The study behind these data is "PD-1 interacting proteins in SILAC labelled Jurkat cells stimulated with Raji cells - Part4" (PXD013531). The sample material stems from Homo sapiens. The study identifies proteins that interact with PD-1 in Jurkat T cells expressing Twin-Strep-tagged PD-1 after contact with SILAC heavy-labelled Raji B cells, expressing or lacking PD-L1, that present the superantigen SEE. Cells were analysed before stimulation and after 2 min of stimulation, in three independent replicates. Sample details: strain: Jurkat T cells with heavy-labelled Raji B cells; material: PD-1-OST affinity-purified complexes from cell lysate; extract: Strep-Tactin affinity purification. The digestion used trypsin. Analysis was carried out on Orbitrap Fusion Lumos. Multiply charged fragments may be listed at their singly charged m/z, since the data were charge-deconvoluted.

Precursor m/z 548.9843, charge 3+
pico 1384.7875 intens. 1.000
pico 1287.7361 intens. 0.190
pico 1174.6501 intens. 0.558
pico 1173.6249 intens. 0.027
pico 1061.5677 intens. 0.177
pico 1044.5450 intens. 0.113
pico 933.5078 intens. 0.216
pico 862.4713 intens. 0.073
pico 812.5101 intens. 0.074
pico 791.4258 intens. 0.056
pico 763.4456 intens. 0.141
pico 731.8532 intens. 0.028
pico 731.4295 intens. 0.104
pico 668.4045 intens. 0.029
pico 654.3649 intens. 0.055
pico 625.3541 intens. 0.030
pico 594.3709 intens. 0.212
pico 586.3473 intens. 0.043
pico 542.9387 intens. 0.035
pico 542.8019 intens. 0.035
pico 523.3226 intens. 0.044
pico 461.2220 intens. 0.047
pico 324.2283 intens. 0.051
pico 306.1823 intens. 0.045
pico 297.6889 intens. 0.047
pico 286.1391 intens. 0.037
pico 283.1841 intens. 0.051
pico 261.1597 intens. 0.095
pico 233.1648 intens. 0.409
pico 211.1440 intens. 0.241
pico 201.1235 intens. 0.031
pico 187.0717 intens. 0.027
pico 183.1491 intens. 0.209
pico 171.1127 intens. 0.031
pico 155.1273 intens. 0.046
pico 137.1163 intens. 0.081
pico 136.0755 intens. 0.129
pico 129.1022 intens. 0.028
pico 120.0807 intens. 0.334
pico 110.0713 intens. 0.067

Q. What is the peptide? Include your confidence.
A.
1) LFPLIQAMHPTLAGK(+8)	99%

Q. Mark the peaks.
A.
y13: 1384.7875
y11: 1174.6501
a2: 233.1648
imm F: 120.0807
internal PL: 211.1440
y9: 933.5078
y6: 594.3709
internal PL-28: 183.1491
y12: 1287.7361
y10: 1061.5677
y10-17: 1044.5450
y7: 731.4295
b2: 261.1597
y1-18: 137.1163
y8: 862.4713
imm H: 110.0713
internal PLIQAM: 654.3649
y3: 283.1841
internal PLI: 324.2283
y6^2+: 297.6889
y1: 155.1273
internal PLIQA: 523.3226

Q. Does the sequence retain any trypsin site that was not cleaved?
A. Zero missed sites.

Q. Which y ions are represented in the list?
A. y1, y3, y6, y7, y8, y9, y10, y11, y12 and y13.